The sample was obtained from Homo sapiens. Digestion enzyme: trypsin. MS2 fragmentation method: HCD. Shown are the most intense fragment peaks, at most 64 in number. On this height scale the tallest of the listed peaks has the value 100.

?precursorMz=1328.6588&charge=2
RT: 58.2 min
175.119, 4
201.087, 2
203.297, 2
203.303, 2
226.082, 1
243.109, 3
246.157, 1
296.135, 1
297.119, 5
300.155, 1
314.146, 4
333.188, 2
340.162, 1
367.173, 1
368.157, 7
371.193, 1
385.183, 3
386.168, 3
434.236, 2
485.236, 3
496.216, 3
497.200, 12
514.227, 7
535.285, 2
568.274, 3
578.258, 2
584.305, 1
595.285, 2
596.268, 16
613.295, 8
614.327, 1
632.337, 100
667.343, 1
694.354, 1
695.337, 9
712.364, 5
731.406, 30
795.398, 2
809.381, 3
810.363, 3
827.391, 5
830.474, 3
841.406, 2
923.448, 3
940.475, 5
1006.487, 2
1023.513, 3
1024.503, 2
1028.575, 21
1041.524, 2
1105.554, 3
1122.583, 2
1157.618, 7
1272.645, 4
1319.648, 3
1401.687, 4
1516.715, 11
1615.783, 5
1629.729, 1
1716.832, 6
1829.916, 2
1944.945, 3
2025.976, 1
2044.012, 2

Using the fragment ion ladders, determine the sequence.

The neutral mass of the precursor (m/z 1328.6588, 2+) is 2655.303 Da.

y series | from C-terminus | start H2O + H+ (19.018):
y1 175.119: +156.101 = R
y2 246.157: +71.038 = A
y3 333.188: +87.031 = S
y4 434.236: +101.048 = T
y5 535.285: +101.049 = T
y6 632.337: +97.052 = P
y7 731.406: +99.069 = V
y8 830.474: +99.068 = V
y10 1028.575: +198.101 = tentatively P + T, order unknown
y11 1157.618: +129.043 = E
y12 1272.645: +115.027 = D
y13 1401.687: +129.042 = E
y14 1516.715: +115.028 = D
y15 1615.783: +99.068 = V
y16 1716.832: +101.049 = T
y17 1829.916: +113.084 = L/I
y18 1944.945: +115.029 = D
y19 2044.012: +99.067 = V
From the end of the y ladder to the whole peptide (MH+): 612.30 = an unresolved gap

For the b series, read from the N-terminus and start from a proton (1.007):
b2 243.109: +242.102 = tentatively N + Q, order unknown
b3 314.146: +71.037 = A
b4 385.183: +71.037 = A
b5 514.227: +129.044 = E
b6 613.295: +99.068 = V
b7 712.364: +99.069 = V
b8 827.391: +115.027 = D
b9 940.475: +113.084 = L/I
b10 1041.524: +101.049 = T

These singly charged ions give only part of the sequence: <gap 242.102>AAEVVDLTVDEDE<gap 198.101>VVPTTSAR. Each L may be isoleucine.

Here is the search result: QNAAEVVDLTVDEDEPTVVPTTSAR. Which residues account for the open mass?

QN weighs 242.102, for the gap of 242.102.
PT weighs 198.100, for the gap of 198.101.
Total: 2655.288 Da calculated, 2655.303 Da from the precursor.

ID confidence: almost certain
Ions assigned: y1 = 175.119 | int(AE) = 201.087 | b2-NH3 = 226.082 | b2 = 243.109 | y2 = 246.157 | b3-H2O = 296.135 | b3-NH3 = 297.119 | int(AEV) = 300.155 | b3 = 314.146 | y3 = 333.188 | b4-H2O = 367.173 | b4-NH3 = 368.157 | int(AAEV) = 371.193 | b4 = 385.183 | int(NAAE) = 386.168 | y4 = 434.236 | b5-H2O = 496.216 | b5-NH3 = 497.200 | b5 = 514.227 | y5 = 535.285 | b6-H2O = 595.285 | b6-NH3 = 596.268 | b6 = 613.295 | y6-H2O = 614.327 | y6 = 632.337 | b7-H2O = 694.354 | b7-NH3 = 695.337 | b7 = 712.364 | y7 = 731.406 | b8-H2O = 809.381 | b8-NH3 = 810.363 | b8 = 827.391 | y8 = 830.474 | b9-NH3 = 923.448 | b9 = 940.475 | b10-H2O = 1023.513 | b10-NH3 = 1024.503 | y10 = 1028.575 | b10 = 1041.524 | b11-H2O = 1122.583 | y11 = 1157.618 | y12 = 1272.645 | prec-H2O²⁺ = 1319.648 | y13 = 1401.687 | y14 = 1516.715 | y15 = 1615.783 | y16 = 1716.832 | y17 = 1829.916 | y18 = 1944.945 | y19 = 2044.012